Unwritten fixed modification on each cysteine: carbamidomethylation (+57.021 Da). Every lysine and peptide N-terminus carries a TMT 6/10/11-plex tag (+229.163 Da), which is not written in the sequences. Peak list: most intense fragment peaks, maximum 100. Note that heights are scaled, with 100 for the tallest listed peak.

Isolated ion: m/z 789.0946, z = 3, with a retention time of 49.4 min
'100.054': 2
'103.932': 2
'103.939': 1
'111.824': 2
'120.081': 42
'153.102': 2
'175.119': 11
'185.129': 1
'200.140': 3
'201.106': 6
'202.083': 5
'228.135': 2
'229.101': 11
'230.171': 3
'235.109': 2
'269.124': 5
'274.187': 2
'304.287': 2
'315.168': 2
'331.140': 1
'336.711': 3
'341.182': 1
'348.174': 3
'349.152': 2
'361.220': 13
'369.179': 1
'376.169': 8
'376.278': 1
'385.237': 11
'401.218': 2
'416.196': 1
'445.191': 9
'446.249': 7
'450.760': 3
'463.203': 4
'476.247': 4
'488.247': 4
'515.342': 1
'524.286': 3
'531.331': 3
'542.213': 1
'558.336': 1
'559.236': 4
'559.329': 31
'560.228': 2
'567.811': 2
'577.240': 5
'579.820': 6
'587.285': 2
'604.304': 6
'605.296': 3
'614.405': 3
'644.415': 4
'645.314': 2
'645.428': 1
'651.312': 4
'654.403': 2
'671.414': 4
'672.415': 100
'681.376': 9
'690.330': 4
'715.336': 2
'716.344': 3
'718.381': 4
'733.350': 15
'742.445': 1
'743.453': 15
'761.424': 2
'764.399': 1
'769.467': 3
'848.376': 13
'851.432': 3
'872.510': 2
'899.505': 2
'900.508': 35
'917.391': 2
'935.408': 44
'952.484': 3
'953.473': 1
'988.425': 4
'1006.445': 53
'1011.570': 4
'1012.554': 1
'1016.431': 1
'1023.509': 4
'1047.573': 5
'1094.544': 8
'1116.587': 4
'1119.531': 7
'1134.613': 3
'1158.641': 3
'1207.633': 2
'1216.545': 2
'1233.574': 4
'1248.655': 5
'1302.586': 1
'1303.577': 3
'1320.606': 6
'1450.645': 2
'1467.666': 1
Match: VSVVEPGNFIAATSLYSPER
Probability: 99%
Modified residues: only the fixed ones
Theoretical neutral mass: 2364.2528 Da
Precursor mass error: +3.9 ppm
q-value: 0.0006
Protein: D-beta-hydroxybutyrate dehydrogenase, mitochondrial (Bdh1, P29147)
Taxon: Rattus norvegicus
Order not shown by the fragments: V1-V3, P6-N8, P18-E19
What each peak is: 175.119 = y1 | 401.218 = y3 | 488.247 = y4 | 651.312 = y5 | 764.399 = y6 | 851.432 = y7 | 952.484 = y8 | 1023.509 = y9 | 1094.544 = y10 | 1207.633 = y11 | 515.342 = b3 | 614.405 = b4 | 743.453 = b5 | 1011.570 = b8 | 1158.641 = b9 | 120.081 = immonium F | 230.171 = cleaved tag
Likely co-fragmented peptide: SEIIPMFSNLASDEQDSVR, 3+, precursor 789.73. Ions: 274.187 = y2 | 361.220 = y3 | 446.249 = b2 | 476.247 = y4 | 559.329 = b3 | 604.304 = y5 | 672.415 = b4 | 733.350 = y6 | 769.467 = b5 | 848.376 = y7 | 900.508 = b6 | 935.408 = y8 | 1006.445 = y9 | 1047.573 = b7 | 1119.531 = y10 | 1134.613 = b8 | 1233.574 = y11 | 1248.655 = b9 | 1320.606 = y12

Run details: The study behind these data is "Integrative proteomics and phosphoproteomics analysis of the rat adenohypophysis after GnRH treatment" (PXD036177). Sampled organism(s): Rattus norvegicus. The sample: material: adenohypophysis; multiplexed conditions: negative control and GnRH (gonadorelin) treated. Enzyme used for proteolysis: trypsin. Setup: Q Exactive HF, HCD.